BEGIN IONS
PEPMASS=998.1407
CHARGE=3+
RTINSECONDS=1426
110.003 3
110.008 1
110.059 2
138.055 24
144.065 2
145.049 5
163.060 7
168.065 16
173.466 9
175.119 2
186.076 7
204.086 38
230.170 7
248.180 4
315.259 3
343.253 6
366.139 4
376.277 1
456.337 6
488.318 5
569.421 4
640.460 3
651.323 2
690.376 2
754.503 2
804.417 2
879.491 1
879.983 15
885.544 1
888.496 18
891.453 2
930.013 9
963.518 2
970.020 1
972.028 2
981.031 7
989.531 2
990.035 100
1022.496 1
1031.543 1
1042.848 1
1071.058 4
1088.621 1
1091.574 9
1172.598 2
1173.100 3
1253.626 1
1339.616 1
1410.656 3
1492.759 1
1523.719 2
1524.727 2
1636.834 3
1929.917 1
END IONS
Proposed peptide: [TMT6plex]-IIIAN[Glycan:HexNAc2Hex5]MSNSDLVTR
Estimated confidence: 0.90
Alternatives: n/a
Chemical formula: C119[13C]4H211N22[15N]O59S | Calculated monoisotopic mass: 2991.4043 Da | Mass error: -1.3 ppm | Intensity explained: 74% | Bond coverage: 10 of 13 | Source protein: Pyrroloquinoline quinone-dependent pyranose dehydrogenase beta-propeller domain-containing protein (CTHT_0064430, G0SEP0) | Protein positions: 138-151 | Neutral mass: 2991.400 Da | Order taken from the database: S9-D10, L11-T13
Ions assigned: {"y1": 175.12, "y4": 488.32, "y6": 690.38, "y7": 804.42, "y8": 891.45, "y9": 1022.50, "b1": 343.25, "b2": 456.34, "b3": 569.42, "b4": 640.46, "b5": 754.50, "b6": 885.54, "a1": 315.26, "HexNAc fragment oxonium": 138.06, "HexNAc fragment oxonium": 144.07, "HexNAc-2H2O oxonium": 168.07, "HexNAc-H2O oxonium": 186.08, "HexNAc oxonium": 204.09, "HexHexNAc oxonium": 366.14, "Y0++": 888.50, "Y1++": 990.04, "Y2++": 1091.57, "Y3++": 1172.60, "Y4++": 1253.63, "whole tag": 230.17, "Y3++ isotope": 1173.10}

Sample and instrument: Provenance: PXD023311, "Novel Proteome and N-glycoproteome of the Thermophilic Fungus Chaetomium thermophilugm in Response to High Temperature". Source species: Thermochaetoides thermophila. The digesting enzyme was trypsin. How were the spectra acquired? On Q Exactive Plus, using HCD.